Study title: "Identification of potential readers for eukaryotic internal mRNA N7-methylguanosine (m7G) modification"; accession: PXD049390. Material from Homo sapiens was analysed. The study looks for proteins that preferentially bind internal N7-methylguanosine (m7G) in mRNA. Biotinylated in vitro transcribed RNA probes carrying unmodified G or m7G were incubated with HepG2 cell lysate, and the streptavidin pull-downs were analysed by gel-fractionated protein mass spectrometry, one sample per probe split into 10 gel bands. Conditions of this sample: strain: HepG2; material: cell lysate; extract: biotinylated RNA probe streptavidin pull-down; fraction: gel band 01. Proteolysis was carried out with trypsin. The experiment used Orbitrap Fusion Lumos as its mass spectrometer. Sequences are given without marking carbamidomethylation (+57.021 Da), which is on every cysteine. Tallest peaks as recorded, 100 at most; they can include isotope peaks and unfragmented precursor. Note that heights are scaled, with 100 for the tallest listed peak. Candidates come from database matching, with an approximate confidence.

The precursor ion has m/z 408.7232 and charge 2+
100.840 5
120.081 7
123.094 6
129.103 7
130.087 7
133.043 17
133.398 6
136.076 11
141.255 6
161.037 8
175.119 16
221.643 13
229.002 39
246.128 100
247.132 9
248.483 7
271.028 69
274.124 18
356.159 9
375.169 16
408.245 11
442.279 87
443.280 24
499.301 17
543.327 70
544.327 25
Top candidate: CLTPGIR [80%]
Measured neutral mass: 815.432 Da
Explained peaks: 133.043 [a1+], 175.119 [y1+], 221.643 [y4++], 246.128 [a2+], 247.132 [a2+ M+1], 274.124 [b2+], 375.169 [b3+], 442.279 [y4+], 443.280 [y4+ M+1], 543.327 [y5+], 544.327 [y5+ M+1]